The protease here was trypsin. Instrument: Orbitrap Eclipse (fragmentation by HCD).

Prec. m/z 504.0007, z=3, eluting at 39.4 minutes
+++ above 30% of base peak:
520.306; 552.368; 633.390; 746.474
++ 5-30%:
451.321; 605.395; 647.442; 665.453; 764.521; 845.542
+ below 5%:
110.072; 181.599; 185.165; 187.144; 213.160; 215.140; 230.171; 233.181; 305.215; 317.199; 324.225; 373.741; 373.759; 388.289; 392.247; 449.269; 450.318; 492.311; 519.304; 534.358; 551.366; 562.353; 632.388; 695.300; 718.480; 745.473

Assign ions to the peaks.
185.165: IV-CO internal | 187.144: LT-CO internal | 213.160: IV internal | 215.140: LT internal | 305.215: intact tag | 324.225: y3-H2O 2+ | 373.759: y4-H2O 2+ | 392.247: b1 | 449.269: b2 | 451.321: y1 | 492.311: a3 | 520.306: b3 | 534.358: y2-H2O | 551.366: y8-NH3 2+ | 552.368: y2 | 605.395: a4 | 633.390: b4 | 647.442: y3-H2O | 665.453: y3 | 718.480: a5 | 746.474: b5 | 764.521: y4 | 845.542: b6

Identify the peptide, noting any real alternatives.
[TMTpro]-SGAIIVLTK[TMTpro] 99%

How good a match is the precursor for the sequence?
The m/z should be 504.0002 in theory, so the error is +1.0 ppm.

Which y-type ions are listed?
y1, y2, y3 and y4.